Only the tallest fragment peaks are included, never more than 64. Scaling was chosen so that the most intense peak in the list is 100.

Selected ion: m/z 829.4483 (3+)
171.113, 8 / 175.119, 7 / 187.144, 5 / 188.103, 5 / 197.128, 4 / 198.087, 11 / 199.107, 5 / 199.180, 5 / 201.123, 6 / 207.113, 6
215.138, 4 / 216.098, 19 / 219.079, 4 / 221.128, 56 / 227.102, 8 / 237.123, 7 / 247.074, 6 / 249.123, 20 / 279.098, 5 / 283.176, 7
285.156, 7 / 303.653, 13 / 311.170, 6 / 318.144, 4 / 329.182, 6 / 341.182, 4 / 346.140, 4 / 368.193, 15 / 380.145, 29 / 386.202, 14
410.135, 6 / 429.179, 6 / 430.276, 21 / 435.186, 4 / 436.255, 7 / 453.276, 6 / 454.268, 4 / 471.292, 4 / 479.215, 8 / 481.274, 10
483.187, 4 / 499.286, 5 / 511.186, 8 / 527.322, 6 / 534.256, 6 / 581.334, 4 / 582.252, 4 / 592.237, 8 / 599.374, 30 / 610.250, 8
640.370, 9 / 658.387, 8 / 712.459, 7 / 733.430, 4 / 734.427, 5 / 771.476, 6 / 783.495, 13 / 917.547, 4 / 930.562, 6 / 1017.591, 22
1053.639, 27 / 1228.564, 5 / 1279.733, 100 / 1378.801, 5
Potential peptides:
* GINTLVTYDMVPEPK(cam)IIDAALR, 75%
Ion assignments: 175.119 is y1 +R; 430.276 is y4 +AAL; 658.387 is y6 +ID; 771.476 is y7 +I; 1053.639 is y9 +PK(cam); 527.322 is y9^2+; 1279.733 is y11 +PE; 640.370 is y11^2+; 1378.801 is y12 +V; 171.113 is b2 +GI; 285.156 is b3 +N; 386.202 is b4 +T; 499.286 is b5 +L; 368.193 is b4-18; 481.274 is b5-18; 581.334 is b6-17; 471.292 is a5; 311.170 is internal INT-18; 329.182 is internal INT; 346.140 is internal DMV; 380.145 is internal TYD; 410.135 is internal YDM; 479.215 is internal VTYD; 511.186 is internal TYDM

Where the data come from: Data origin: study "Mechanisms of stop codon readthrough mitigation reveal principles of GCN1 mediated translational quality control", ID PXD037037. Organisms in this study: Caenorhabditis elegans and Homo sapiens. Protease used: trypsin. Fragmentation by HCD; spectra measured on Q Exactive HF.